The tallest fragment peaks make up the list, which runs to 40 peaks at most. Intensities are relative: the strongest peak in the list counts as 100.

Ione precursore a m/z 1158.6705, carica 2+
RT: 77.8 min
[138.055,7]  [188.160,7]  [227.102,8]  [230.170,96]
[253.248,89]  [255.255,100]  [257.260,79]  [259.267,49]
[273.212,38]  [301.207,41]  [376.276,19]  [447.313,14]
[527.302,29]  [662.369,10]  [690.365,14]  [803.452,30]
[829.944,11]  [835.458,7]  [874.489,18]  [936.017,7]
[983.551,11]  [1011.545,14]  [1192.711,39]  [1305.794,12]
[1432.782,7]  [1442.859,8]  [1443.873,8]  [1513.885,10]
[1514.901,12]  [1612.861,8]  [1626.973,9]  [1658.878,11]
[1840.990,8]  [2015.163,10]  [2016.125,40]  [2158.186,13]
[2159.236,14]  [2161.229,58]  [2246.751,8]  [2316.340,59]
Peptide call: [+229.1629]-APEYLAHIPSVVELVAK[+229.1629] with a sodium ion in place of a proton (+21.982 Da); the site is not settled
Confidence in the match: 90%
Organism: Pisum sativum; Neutral mass: 2315.326 Da
Peak assignments:
376.276 y1+
447.313 y2+
1192.711 y9+
1305.794 y10+
1442.859 y11+
1513.885 y12+
1626.973 y13+
2016.125 y16+
301.207 b1+
527.302 b3+
690.365 b4+
803.452 b5+
874.489 b6+
1011.545 b7+
273.212 a1+
662.369 a4+
983.551 a7+
2316.340 precursor+
230.170 tag ion
1443.873 y11+ iso1
1514.901 y12+ iso1

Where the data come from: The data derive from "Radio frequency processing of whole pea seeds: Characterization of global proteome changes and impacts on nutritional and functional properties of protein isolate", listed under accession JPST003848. Sample species: Lathyrus oleraceus subsp. oleraceus. Sample conditions: material: seed protein isolate. Protein digestion was performed with trypsin. Analysis was carried out on Q Exactive.